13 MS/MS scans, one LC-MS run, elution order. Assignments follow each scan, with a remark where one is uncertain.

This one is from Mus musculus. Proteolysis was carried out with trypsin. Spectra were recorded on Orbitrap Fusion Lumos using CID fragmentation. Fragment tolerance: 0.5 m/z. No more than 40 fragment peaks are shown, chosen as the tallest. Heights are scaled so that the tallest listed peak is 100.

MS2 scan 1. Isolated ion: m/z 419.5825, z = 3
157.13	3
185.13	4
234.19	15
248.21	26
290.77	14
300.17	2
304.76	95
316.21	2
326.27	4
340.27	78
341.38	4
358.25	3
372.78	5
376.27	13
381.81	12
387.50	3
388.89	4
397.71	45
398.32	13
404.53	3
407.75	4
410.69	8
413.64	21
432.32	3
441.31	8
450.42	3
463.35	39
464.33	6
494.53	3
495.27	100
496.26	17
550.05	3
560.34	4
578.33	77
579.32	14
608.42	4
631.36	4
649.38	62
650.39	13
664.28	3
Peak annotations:
m/z 376.27: y1
m/z 463.35: y2
m/z 578.33: y3
m/z 649.38: y4
m/z 381.81: y5^2+
m/z 450.42: y6^2+
m/z 495.27: b2
m/z 248.21: b2^2+
m/z 608.42: b3
m/z 304.76: b3^2+
m/z 340.27: b4^2+
m/z 397.71: b5^2+
m/z 560.34: y3-18
m/z 631.36: y4-18
m/z 413.64: parent-18^3+
m/z 464.33: y2 isotope
m/z 496.26: b2 isotope
m/z 579.32: y3 isotope
m/z 650.39: y4 isotope
Interpretation: (+229.16)-QHLADSK(+229.16)
Match confidence: high
Modified residues: a TMT 6/10/11-plex tag on the N-terminus and a TMT 6/10/11-plex tag on K7 | Error: -2.7 ppm | Explained intensity: 85% | Bonds covered: 6 of 6 | Residues whose order the peaks leave open: none

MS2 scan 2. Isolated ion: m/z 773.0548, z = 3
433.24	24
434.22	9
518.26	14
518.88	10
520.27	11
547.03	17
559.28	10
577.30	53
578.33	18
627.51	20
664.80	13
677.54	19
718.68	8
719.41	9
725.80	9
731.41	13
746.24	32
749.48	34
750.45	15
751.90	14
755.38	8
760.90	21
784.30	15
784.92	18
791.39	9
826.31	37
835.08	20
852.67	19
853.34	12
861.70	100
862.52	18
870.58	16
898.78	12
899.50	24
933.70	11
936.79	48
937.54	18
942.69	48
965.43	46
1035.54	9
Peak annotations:
m/z 433.24: y2
m/z 520.27: y3
m/z 577.30: y4
m/z 749.48: y6
m/z 791.39: b5
m/z 965.43: b7
m/z 627.51: b10^2+
m/z 784.30: b13^2+
m/z 835.08: b14^2+
m/z 870.58: b15^2+
m/z 898.78: b16^2+
m/z 942.69: b17^2+
m/z 731.41: y6-18
m/z 725.80: b12-18^2+
m/z 559.28: y4-18 or b3-17
m/z 434.22: y2 isotope
m/z 578.33: y4 isotope
m/z 750.45: y6 isotope
Interpretation: (+229.16)-SVC(+57.02)SQSSSNSSQVTAGSGK(+229.16) at M+1
Match confidence: fairly high
Modified residues: a TMT 6/10/11-plex tag on the N-terminus, carbamidomethylation on C3 and a TMT 6/10/11-plex tag on K19 | Explained intensity: 44% | Bonds covered: 8 of 18 | Source protein: CDKN2A-interacting protein (Cdkn2aip, Q8BI72) | Residues whose order the peaks leave open: S1-Q5, S8-S10, S11-V13, G18-K19

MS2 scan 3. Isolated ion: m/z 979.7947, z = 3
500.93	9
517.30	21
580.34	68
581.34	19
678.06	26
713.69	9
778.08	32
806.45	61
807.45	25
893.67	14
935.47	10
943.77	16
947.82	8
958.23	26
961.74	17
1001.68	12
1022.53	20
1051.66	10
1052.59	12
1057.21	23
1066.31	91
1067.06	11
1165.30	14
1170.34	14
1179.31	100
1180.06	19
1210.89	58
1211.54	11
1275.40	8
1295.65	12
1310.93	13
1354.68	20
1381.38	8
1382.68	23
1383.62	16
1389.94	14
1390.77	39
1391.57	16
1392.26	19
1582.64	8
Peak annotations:
m/z 580.34: y6
m/z 806.45: y8
m/z 935.47: y9
m/z 1022.53: y10
m/z 1295.65: y13
m/z 1382.68: y14
m/z 1582.64: y16
m/z 1210.89: y24^2+
m/z 1275.40: y25^2+
m/z 1310.93: y26^2+
m/z 517.30: b3
m/z 500.93: b7^2+
m/z 1354.68: b11
m/z 678.06: b11^2+
m/z 713.69: b12^2+
m/z 778.08: b13^2+
m/z 893.67: b16^2+
m/z 958.23: b17^2+
m/z 1001.68: b18^2+
m/z 1066.31: b19^2+
m/z 1179.31: b21^2+
m/z 1057.21: b19-18^2+
m/z 581.34: y6 isotope
m/z 807.45: y8 isotope
m/z 1383.62: y14 isotope
Interpretation: (+229.16)-SAEPTREPGAEAESGSESEPEPGPGPR at M+1
Match confidence: high
Modified residues: a TMT 6/10/11-plex tag on the N-terminus | Explained intensity: 76% | Bonds covered: 13 of 26 | Source protein: Protein unc-119 homolog A (Unc119, Q9Z2R6) | Residues whose order the peaks leave open: P4-E7, P8-E11, G15-S16, P20-E21, P22-R27

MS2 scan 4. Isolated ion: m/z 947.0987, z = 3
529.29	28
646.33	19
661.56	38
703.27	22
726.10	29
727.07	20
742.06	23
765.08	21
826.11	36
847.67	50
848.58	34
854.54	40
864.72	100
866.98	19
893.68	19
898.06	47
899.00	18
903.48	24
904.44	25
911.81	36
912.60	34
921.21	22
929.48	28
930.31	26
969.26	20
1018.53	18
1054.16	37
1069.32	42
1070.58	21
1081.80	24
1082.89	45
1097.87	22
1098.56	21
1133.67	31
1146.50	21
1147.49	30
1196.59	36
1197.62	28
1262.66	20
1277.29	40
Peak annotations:
m/z 646.33: y6
m/z 903.48: y9
m/z 1146.50: y11
m/z 529.29: b3
m/z 826.11: b6
m/z 1069.32: b8
m/z 661.56: b10^2+
m/z 726.10: b11^2+
m/z 847.67: b13^2+
m/z 911.81: b14^2+
m/z 969.26: b15^2+
m/z 1097.87: b18^2+
m/z 1098.56: y20-18^2+
Interpretation: (+229.16)-VAEPAENEHDEQDENGAEASAELR
Match confidence: fairly high
Modified residues: a TMT 6/10/11-plex tag on the N-terminus | Error: -0.0 ppm | Explained intensity: 32% | Bonds covered: 9 of 23 | Source protein: Moesin (Msn, P26041) | Residues whose order the peaks leave open: V1-E3, P4-E6, N7-E8, H9-D10, Q12-D13, G16-E18, A19-R24

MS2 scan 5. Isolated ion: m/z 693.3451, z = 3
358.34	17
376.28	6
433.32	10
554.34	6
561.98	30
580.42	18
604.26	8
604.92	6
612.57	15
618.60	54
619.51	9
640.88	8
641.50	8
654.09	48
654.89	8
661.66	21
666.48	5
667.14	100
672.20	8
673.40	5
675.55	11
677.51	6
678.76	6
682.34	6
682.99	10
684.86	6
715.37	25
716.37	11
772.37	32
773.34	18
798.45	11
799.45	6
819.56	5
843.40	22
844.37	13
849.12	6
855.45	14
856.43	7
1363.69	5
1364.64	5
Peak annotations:
m/z 715.37: y7
m/z 358.34: y7^2+
m/z 772.37: y8
m/z 843.40: y9
m/z 612.57: y13^2+
m/z 640.88: y14^2+
m/z 554.34: b4
m/z 798.45: b6
m/z 855.45: b7
m/z 561.98: b10^2+
m/z 618.60: b11^2+
m/z 654.09: b12^2+
m/z 1363.69: b13
m/z 682.34: b13^2+
m/z 716.37: y7 isotope
m/z 773.34: y8 isotope
m/z 799.45: b6 isotope
m/z 844.37: y9 isotope
m/z 856.43: b7 isotope
m/z 1364.64: b13 isotope
Interpretation: (+229.16)-GPP(+15.99)GPM(+15.99)GPP(+15.99)GLAGPP(+15.99)GESGR
Match confidence: very low
Close rivals: (+229.16)-GPP(+15.99)GP(+15.99)MGPP(+15.99)GLAGPP(+15.99)GESGR, very low
Too few site-determining ions to place the modification firmly.

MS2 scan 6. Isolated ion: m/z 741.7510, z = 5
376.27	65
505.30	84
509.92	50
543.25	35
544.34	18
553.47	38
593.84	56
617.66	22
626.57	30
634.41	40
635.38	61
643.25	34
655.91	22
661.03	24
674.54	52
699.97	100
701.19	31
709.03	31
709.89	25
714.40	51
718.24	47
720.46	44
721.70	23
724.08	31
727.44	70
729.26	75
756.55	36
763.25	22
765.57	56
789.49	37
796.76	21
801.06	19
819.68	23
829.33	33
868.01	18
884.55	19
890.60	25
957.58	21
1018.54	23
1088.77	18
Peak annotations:
m/z 376.27: y1
m/z 505.30: y2
m/z 634.41: y3
m/z 763.25: y4
m/z 1018.54: y7
m/z 509.92: y7^2+
m/z 553.47: y8^2+
m/z 674.54: y10^2+
m/z 789.49: y12^2+
m/z 1088.77: y18^2+
m/z 643.25: b4
m/z 714.40: b5
m/z 829.33: b6
m/z 957.58: b7
Interpretation: (+229.16)-QADVADQQTTELPAEN(+0.98)GETENQSPASEEEK(+229.16)
Match confidence: medium
Close rivals: (+229.16)-QADVADQQTTELPAENGETEN(+0.98)QSPASEEEK(+229.16), very low
Source protein: Non-histone chromosomal protein HMG-14 (Hmgn1, P18608)

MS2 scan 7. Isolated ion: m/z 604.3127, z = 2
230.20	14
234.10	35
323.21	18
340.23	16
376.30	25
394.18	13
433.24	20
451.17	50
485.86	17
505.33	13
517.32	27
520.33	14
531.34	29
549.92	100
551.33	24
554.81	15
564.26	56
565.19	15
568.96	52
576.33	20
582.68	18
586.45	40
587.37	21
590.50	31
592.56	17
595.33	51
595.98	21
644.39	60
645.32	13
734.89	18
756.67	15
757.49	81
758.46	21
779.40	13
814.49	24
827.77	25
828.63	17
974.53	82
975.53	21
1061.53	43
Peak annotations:
m/z 234.10: y2
m/z 394.18: y3
m/z 451.17: y4
m/z 564.26: y5
m/z 531.34: b3
m/z 644.39: b4
m/z 757.49: b5
m/z 814.49: b6
m/z 974.53: b7
m/z 1061.53: b8
m/z 433.24: y4-18
m/z 595.33: parent-18^2+
m/z 565.19: y5 isotope
m/z 645.32: b4 isotope
m/z 758.46: b5 isotope
m/z 975.53: b7 isotope
Interpretation: (+229.16)-VN(+0.98)SILGC(+57.02)SQ
Match confidence: fairly high
Modified residues: a TMT 6/10/11-plex tag on the N-terminus, deamidation on N2 and carbamidomethylation on C7 | Error: -0.7 ppm | Explained intensity: 51% | Bonds covered: 6 of 8 | Source protein: Hemopexin (Hpx, Q91X72) | Residues whose order the peaks leave open: V1-S3

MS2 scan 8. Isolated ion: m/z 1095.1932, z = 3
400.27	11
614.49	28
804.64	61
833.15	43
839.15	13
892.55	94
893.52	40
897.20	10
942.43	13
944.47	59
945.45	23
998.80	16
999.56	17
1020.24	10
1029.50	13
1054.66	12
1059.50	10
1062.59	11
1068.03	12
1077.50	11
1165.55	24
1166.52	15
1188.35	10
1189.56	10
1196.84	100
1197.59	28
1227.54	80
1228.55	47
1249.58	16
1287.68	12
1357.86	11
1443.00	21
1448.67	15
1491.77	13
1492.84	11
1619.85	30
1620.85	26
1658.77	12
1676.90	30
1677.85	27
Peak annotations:
m/z 944.47: y10
m/z 1227.54: y13
m/z 614.49: y13^2+
m/z 804.64: y17^2+
m/z 833.15: y18^2+
m/z 897.20: y19^2+
m/z 998.80: y21^2+
m/z 1196.84: y25^2+
m/z 1357.86: y29^2+
m/z 1443.00: y31^2+
m/z 400.27: b2
m/z 892.55: b8
m/z 1062.59: b10
m/z 1287.68: b12
m/z 1491.77: b14
m/z 1619.85: b15
m/z 1676.90: b16
m/z 839.15: b16^2+
m/z 1029.50: b20^2+
m/z 1077.50: b21^2+
m/z 1020.24: b20-18^2+
m/z 893.52: b8 isotope
m/z 945.45: y10 isotope
m/z 1228.55: y13 isotope
m/z 1492.84: b14 isotope
m/z 1620.85: b15 isotope
m/z 1677.85: b16 isotope
Interpretation: (+229.16)-GLP(+15.99)GPPGAP(+15.99)GPQGFQGPPGEPGEP(+15.99)GGSGPM(+15.99)GPR
Match confidence: very low
Close rivals: (+229.16)-GLPGPP(+15.99)GAP(+15.99)GPQGFQGPPGEPGEP(+15.99)GGSGPM(+15.99)GPR, very low; (+229.16)-GLP(+15.99)GPPGAP(+15.99)GPQGFQGPPGEPGEP(+15.99)GGSGP(+15.99)MGPR, very low; (+229.16)-GLP(+15.99)GPPGAP(+15.99)GPQGFQGPPGEPGEP(+15.99)GGSGPMGP(+15.99)R, very low
Too few site-determining ions to place the modification firmly.

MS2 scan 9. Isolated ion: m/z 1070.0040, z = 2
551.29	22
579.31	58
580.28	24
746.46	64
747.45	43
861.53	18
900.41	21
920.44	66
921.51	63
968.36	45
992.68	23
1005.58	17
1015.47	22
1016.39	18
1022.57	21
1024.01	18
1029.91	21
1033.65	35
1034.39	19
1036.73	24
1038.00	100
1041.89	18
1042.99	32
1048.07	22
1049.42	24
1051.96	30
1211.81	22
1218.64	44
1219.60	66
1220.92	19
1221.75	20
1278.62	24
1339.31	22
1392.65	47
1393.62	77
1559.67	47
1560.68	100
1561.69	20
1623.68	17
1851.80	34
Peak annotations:
m/z 746.46: y6
m/z 861.53: y7
m/z 1218.64: y10
m/z 1559.67: y13
m/z 1851.80: y15
m/z 579.31: b3
m/z 920.44: b6
m/z 1049.42: b7
m/z 1392.65: b10
m/z 551.29: a3
m/z 580.28: b3 isotope
Interpretation: (+229.16)-GYEPEDEVEDTEVELR at M+1
Match confidence: fairly high
Modified residues: a TMT 6/10/11-plex tag on the N-terminus | Explained intensity: 31% | Bonds covered: 6 of 15 | Residues whose order the peaks leave open: Y2-E3, P4-D6, V8-E9, T11-R16

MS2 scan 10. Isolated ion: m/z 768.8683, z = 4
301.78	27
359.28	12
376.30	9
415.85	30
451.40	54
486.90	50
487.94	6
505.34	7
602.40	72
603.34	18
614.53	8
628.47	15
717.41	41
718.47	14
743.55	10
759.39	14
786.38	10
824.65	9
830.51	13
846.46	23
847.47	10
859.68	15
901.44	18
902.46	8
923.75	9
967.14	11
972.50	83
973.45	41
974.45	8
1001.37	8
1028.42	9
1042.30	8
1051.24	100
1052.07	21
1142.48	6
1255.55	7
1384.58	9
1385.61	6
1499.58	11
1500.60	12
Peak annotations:
m/z 376.30: y1
m/z 505.34: y2
m/z 602.40: y3
m/z 301.78: y3^2+
m/z 717.41: y4
m/z 846.46: y5
m/z 859.68: y13^2+
m/z 923.75: y14^2+
m/z 967.14: y15^2+
m/z 1051.24: y17^2+
m/z 759.39: b5
m/z 830.51: b6
m/z 415.85: b6^2+
m/z 901.44: b7
m/z 451.40: b7^2+
m/z 972.50: b8
m/z 486.90: b8^2+
m/z 614.53: b11^2+
m/z 603.34: y3 isotope
m/z 718.47: y4 isotope
m/z 847.47: y5 isotope
m/z 902.46: b7 isotope
m/z 973.45: b8 isotope
Interpretation: (+229.16)-EEAAEAAAPASQN(+0.98)GDDLENLEDPEK(+229.16)
Match confidence: medium
Close rivals: (+229.16)-EEAAEAAAPASQNGDDLEN(+0.98)LEDPEK(+229.16), very low
Too few site-determining ions to place the modification firmly.
Source protein: C->U-editing enzyme APOBEC-2 (Apobec2, Q9WV35)

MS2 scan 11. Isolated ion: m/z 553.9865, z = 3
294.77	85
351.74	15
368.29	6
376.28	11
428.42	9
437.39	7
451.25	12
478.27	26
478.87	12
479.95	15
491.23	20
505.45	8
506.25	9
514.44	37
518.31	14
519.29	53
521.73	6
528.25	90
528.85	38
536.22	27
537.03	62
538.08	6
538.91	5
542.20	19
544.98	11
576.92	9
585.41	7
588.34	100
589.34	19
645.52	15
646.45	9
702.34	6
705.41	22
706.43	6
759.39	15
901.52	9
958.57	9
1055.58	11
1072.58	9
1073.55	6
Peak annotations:
m/z 376.28: y1
m/z 491.23: y2
m/z 588.34: y3
m/z 294.77: y3^2+
m/z 702.34: y4
m/z 351.74: y4^2+
m/z 759.39: y5
m/z 478.27: y7^2+
m/z 705.41: b4
m/z 901.52: b6
m/z 451.25: b6^2+
m/z 958.57: b7
m/z 479.95: b7^2+
m/z 1072.58: b8
m/z 537.03: b8^2+
m/z 585.41: b9^2+
m/z 1055.58: b8-17
m/z 589.34: y3 isotope
m/z 706.43: b4 isotope
m/z 1073.55: b8 isotope
Interpretation: (+229.16)-ITW(+3.99)APVGNPDK(+229.16)
Match confidence: fairly high
Modified residues: a TMT 6/10/11-plex tag on the N-terminus, oxidation to kynurenine on W3 and a TMT 6/10/11-plex tag on K11 | Error: -1.3 ppm | Explained intensity: 54% | Bonds covered: 6 of 10 | Source protein: Collagen alpha-1(XII) chain (Col12a1, Q60847) | Residues whose order the peaks leave open: I1-A4, P5-V6

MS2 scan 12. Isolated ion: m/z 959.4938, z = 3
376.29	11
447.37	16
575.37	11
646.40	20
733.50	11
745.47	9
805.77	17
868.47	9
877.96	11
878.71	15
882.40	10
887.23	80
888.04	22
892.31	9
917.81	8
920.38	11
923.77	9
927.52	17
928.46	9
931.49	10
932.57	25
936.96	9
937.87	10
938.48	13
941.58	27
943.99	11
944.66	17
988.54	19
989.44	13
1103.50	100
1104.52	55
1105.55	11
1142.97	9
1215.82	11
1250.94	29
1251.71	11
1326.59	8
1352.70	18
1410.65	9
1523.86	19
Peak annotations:
m/z 376.29: y1
m/z 447.37: y2
m/z 575.37: y3
m/z 646.40: y4
m/z 745.47: y5
m/z 1352.70: y11
m/z 733.50: y12^2+
m/z 887.23: y15^2+
m/z 944.66: y16^2+
m/z 988.54: b7
m/z 1103.50: b8
m/z 1410.65: b11
m/z 1523.86: b12
m/z 920.38: b15^2+
m/z 931.49: y7-18
m/z 932.57: y7-17
m/z 877.96: y15-18^2+
m/z 1250.94: b22^2+ or y22-18^2+
m/z 989.44: b7 isotope
m/z 1104.52: b8 isotope
Interpretation: (+229.16)-QC(+57.02)QISAADPPLLSNDSGM(+15.99)VAQAK(+229.16) at M+1
Match confidence: high
Modified residues: a TMT 6/10/11-plex tag on the N-terminus, carbamidomethylation on C2, oxidation on M18 and a TMT 6/10/11-plex tag on K23 | Explained intensity: 67% | Bonds covered: 10 of 22 | Source protein: G-protein coupled receptor-associated sorting protein 1 (Gprasp1, Q5U4C1) | Residues whose order the peaks leave open: Q1-A7, P9-L11, S13-D15, S16-M18

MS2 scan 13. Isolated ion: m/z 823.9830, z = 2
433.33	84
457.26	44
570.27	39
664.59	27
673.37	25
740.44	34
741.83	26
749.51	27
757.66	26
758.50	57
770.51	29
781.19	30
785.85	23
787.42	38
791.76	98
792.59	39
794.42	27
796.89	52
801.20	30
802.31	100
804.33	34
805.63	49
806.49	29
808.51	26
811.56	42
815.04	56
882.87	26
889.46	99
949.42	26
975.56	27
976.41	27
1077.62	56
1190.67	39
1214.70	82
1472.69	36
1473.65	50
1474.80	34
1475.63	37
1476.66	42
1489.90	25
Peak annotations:
m/z 433.33: y2
m/z 889.46: y6
m/z 1077.62: y8
m/z 1190.67: y9
m/z 457.26: b2
m/z 570.27: b3
m/z 758.50: b5
m/z 1214.70: b9
m/z 740.44: b5-18
m/z 815.04: parent-18^2+
Interpretation: (+229.16)-NILSTPIMN(+0.98)GK(+229.16)
Match confidence: high
Modified residues: a TMT 6/10/11-plex tag on the N-terminus, deamidation on N9 and a TMT 6/10/11-plex tag on K11 | Error: +2.2 ppm | Explained intensity: 35% | Bonds covered: 4 of 10 | Source protein: Rod cGMP-specific 3',5'-cyclic phosphodiesterase subunit beta (Pde6b, P23440) | Residues whose order the peaks leave open: N1-I2, S4-T5, P6-N9, G10-K11